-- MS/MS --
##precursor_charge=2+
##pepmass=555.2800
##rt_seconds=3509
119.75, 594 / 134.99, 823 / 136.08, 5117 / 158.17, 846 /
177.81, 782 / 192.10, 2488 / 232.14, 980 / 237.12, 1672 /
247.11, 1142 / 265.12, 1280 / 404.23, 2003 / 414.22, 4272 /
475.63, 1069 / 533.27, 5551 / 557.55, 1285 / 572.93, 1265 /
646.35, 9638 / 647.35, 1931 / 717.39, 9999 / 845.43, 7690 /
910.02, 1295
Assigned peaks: 232.14 [y2]; 404.23 [y4]; 533.27 [y5]; 646.35 [y6]; 717.39 [y7]; 265.12 [b2]; 414.22 [y8-H2O++]; 247.11 [b2-H2O]; 237.12 [a2]; 136.08 [imm. Y]
Proposed sequence: YTQAIETAGR (99%)
PTMs: none; Mass error: -5.3 ppm; Matched intensity: 67%; Cleavages seen: 6 of 9; Protein match: Lymphocyte-specific protein 1 (LSP1, P33241); Protein positions: 234-243; Species: Homo sapiens; Precursor neutral mass: 1108.545 Da

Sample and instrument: The material is from Homo sapiens. Dissociation method: HCD.